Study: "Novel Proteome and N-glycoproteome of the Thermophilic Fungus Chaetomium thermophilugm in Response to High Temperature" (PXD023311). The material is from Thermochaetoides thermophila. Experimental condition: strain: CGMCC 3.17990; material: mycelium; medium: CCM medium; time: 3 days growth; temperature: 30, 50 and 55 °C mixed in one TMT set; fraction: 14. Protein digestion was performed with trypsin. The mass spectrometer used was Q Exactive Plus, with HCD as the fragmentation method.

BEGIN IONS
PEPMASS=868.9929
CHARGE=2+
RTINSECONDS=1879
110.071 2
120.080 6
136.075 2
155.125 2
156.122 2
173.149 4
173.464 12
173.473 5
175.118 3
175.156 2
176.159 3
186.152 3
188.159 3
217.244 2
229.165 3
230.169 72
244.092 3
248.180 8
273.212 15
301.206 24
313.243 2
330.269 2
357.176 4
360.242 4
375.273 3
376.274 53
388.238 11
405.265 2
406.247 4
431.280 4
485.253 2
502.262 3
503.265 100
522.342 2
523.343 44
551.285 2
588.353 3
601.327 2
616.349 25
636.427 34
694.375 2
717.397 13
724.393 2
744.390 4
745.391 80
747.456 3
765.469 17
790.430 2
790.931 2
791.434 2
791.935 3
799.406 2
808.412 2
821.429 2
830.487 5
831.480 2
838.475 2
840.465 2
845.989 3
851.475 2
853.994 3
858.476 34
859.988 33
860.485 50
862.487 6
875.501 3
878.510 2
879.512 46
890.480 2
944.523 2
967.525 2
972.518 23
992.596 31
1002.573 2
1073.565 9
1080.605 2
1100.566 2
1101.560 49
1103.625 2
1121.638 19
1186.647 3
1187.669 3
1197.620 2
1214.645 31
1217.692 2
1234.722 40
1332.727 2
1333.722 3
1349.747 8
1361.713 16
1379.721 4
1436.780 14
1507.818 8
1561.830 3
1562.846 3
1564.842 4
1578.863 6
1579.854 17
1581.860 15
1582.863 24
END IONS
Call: [TMT6plex]-ASDLEINELFK[TMT6plex]
Estimated confidence: 99%
PTMs: a TMT 6/10/11-plex tag on the N-terminus and a TMT 6/10/11-plex tag on K11 | Monoisotopic mass: 1735.9762 Da | Precursor error: -2.8 ppm | Intensity explained: 81% | Bond coverage: 10 of 10 | Source protein: 26S proteasome regulatory subunit-like protein (CTHT_0005020, G0RY12) | Position in protein: 112-122 | Species: Chaetomium thermophilum | Stretches of unproven order: none
Assigned peaks:
* 120.080 = F immonium
* 230.169 = tag ion
* 244.092 = int(NE)
* 273.212 = a1
* 301.206 = b1
* 357.176 = int(EIN)
* 360.242 = a2
* 376.274 = y1
* 388.238 = b2
* 485.253 = b3-H2O
* 503.265 = b3
* 523.343 = y2
* 588.353 = a4
* 616.349 = b4
* 636.427 = y3
* 717.397 = a5
* 745.391 = b5
* 747.456 = y4-H2O
* 765.469 = y4
* 840.465 = b6-H2O
* 858.476 = b6
* 859.988 = precursor-H2O^2+
* 860.485 = precursor-NH3^2+
* 862.487 = y5-NH3
* 879.512 = y5
* 944.523 = a7
* 972.518 = b7
* 992.596 = y6
* 1073.565 = a8
* 1101.560 = b8
* 1103.625 = y7-H2O
* 1121.638 = y7
* 1186.647 = a9
* 1197.620 = b9-NH3
* 1214.645 = b9
* 1217.692 = y8-NH3
* 1234.722 = y8
* 1332.727 = y9-NH3
* 1333.722 = a10
* 1349.747 = y9
* 1361.713 = b10
* 1436.780 = y10